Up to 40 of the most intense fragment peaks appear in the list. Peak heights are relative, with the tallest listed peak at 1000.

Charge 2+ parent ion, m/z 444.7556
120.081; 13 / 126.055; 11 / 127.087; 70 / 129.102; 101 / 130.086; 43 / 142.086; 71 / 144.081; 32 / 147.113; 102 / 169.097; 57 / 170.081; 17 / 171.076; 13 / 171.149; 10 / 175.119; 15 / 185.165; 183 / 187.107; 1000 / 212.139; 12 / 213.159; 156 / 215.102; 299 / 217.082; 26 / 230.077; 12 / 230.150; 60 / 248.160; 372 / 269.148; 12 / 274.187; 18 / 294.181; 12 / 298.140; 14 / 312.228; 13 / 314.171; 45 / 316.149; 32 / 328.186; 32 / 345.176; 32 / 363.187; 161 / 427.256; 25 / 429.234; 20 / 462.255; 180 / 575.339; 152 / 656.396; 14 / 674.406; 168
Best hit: DVVIVDTK (prob. 99%)
Elemental formula: C39H69N9O14 | Calculated mass: 887.4964 Da | Intensity explained: 90% | Bond coverage: 6 of 7
Fragment ions:
120.081; 13 = unassigned / 126.055; 11 = unassigned / 127.087; 70 = unassigned / 129.102; 101 = y1-H2O / 130.086; 43 = y1-NH3 / 142.086; 71 = unassigned / 144.081; 32 = unassigned / 147.113; 102 = y1 / 169.097; 57 = unassigned / 170.081; 17 = unassigned / 171.076; 13 = unassigned / 171.149; 10 = unassigned / 175.119; 15 = unassigned / 185.165; 183 = internal VI-CO / 187.107; 1000 = a2 / 212.139; 12 = unassigned / 213.159; 156 = internal VI / 215.102; 299 = b2 / 217.082; 26 = internal DT / 230.077; 12 = unassigned / 230.150; 60 = y2-H2O / 248.160; 372 = y2 / 269.148; 12 = unassigned / 274.187; 18 = unassigned / 294.181; 12 = unassigned / 298.140; 14 = internal VDT-H2O / 312.228; 13 = internal VVI / 314.171; 45 = b3 / 316.149; 32 = internal VDT / 328.186; 32 = internal IVD / 345.176; 32 = y3-H2O / 363.187; 161 = y3 / 427.256; 25 = b4 / 429.234; 20 = internal IVDT / 462.255; 180 = y4 / 575.339; 152 = y5 / 656.396; 14 = y6-H2O / 674.406; 168 = y6

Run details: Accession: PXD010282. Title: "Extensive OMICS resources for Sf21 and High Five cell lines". Organisms in this study: Spodoptera frugiperda and Trichoplusia ni. The sample: strain: Sf21; material: cells; extract: tryptic peptides, high pH reversed-phase prefractionated; method: MaxQuant Andromeda peak list, HCD FTMS. Digest: trypsin. Peaks come from MaxQuant's processed lists, in which most multiply charged fragments are given as 1+.